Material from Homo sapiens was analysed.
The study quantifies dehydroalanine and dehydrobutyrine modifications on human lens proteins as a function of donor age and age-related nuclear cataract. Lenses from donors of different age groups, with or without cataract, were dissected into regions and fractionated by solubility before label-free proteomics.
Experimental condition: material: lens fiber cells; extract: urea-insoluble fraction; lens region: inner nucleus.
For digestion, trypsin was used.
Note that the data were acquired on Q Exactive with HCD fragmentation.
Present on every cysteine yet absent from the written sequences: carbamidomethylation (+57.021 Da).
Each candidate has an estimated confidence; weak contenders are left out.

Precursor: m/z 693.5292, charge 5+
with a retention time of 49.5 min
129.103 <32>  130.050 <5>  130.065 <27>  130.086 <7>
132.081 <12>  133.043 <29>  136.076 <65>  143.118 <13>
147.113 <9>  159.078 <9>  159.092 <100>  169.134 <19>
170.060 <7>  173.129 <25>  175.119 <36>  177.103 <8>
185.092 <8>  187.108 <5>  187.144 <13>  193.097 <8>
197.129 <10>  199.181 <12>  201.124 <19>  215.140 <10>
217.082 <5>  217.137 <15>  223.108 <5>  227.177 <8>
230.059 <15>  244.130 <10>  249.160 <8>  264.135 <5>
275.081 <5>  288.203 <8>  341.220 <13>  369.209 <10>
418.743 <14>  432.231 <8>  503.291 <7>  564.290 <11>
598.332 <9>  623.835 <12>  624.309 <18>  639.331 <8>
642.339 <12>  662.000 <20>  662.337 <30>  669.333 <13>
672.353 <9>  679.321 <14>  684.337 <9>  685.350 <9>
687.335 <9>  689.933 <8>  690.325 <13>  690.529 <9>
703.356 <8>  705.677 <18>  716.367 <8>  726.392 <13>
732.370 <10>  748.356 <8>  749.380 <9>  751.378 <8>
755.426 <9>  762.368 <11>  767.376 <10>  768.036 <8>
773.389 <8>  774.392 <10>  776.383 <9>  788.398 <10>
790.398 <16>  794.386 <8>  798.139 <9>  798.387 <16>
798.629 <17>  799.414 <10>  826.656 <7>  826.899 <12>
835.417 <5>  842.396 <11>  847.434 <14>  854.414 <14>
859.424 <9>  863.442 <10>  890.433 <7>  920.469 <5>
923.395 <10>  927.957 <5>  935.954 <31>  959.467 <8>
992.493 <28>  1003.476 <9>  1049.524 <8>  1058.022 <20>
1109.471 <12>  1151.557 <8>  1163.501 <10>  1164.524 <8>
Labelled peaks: 175.12 (y1), 288.20 (y2), 598.33 (y4), 726.39 (y5), 863.44 (y6), 432.23 (y6^2+), 920.47 (y7), 854.41 (y13^2+), 935.95 (y14^2+), 624.31 (y14^3+), 992.49 (y15^2+), 662.00 (y15^3+), 1058.02 (y16^2+), 705.68 (y16^3+), 275.08 (b2), 859.42 (b7), 1003.48 (b9), 1163.50 (b10), 842.40 (b7-NH3), 133.04 (a1), 689.93 (prec-H2O^5+), 136.08 (Y immonium), 159.09 (W immonium), 662.34 (y15^3+ isotope)
Proposed sequence: CNSIRVESGCWMIYERPNYQGHQYFLR (confidence 0.99)
Modifications: only the fixed ones | Calculated monoisotopic mass: 3462.5809 Da | Intensity explained: 39% | Protein: Gamma-crystallin B (CRYGB, P07316) | Residues: 33-59 | Species: Homo sapiens | Observed mass: 3462.610 Da | Stretches of unproven order: C1-N2, S3-E7, S8-G9, E15-Q20, Y24-F25